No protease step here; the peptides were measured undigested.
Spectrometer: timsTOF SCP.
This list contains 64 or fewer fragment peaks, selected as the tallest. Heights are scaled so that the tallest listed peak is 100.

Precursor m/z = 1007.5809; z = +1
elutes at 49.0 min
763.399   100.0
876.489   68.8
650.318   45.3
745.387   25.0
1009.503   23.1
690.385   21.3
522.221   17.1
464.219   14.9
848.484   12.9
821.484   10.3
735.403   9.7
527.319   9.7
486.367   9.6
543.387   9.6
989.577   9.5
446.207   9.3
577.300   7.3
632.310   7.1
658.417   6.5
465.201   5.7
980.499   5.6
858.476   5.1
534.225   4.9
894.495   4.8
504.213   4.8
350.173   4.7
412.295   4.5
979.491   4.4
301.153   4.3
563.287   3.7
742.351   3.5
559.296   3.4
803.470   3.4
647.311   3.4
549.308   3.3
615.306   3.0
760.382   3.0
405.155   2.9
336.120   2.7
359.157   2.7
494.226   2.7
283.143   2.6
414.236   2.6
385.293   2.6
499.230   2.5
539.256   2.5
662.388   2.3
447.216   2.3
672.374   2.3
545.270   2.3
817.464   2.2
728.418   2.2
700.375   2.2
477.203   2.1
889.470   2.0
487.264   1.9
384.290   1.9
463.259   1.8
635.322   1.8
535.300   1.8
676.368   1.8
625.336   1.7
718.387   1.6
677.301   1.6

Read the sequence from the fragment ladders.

In neutral form, the 1+ precursor at m/z 1007.5809 has a mass of 1006.574 Da.

y fragments, read from the C-terminus, starting with one water and one proton (19.018):
y? 486.367: +467.349 = residues not identified by this step
y? 543.387: +57.020 = G
y? 658.417: +115.030 = D
y? 821.484: +163.067 = Y
The whole peptide (MH+) lies 186.10 above the last y ion, matching a gap, perhaps W, or S + V

b ladder, starting at 1.007 for a proton, read from the N-terminus:
b? 350.173: +349.166 = residues not identified by this step
b? 465.201: +115.028 = D
b? 522.221: +57.020 = G
b? 650.318: +128.097 = K
b? 763.399: +113.081 = L/I
b? 876.489: +113.090 = L/I
Final b -> MH+ less water: 113.08 = L/I

Putting the steps together: [186.10]YDGKLLL. This is not a full sequence. Any L could be I.

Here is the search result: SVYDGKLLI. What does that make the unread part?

SV accounts for the 186.10 gap (calc. 186.100).
Total: 1006.570 Da calculated, 1006.574 Da from the precursor.

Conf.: confident
Peak annotations:
763.399 → b7
876.489 → b8
650.318 → b6
745.387 → b7-H2O
522.221 → b5
464.219 → internal YDGK
848.484 → a8
821.484 → y7
735.403 → a7
486.367 → y4
543.387 → y5
989.577 → precursor-H2O
632.310 → b6-H2O
658.417 → y6
465.201 → b4
858.476 → b8-H2O
504.213 → b5-H2O
350.173 → b3
412.295 → internal GKLL
301.153 → internal DGK
803.470 → y7-H2O
336.120 → internal YDG
494.226 → a5
414.236 → internal DGKL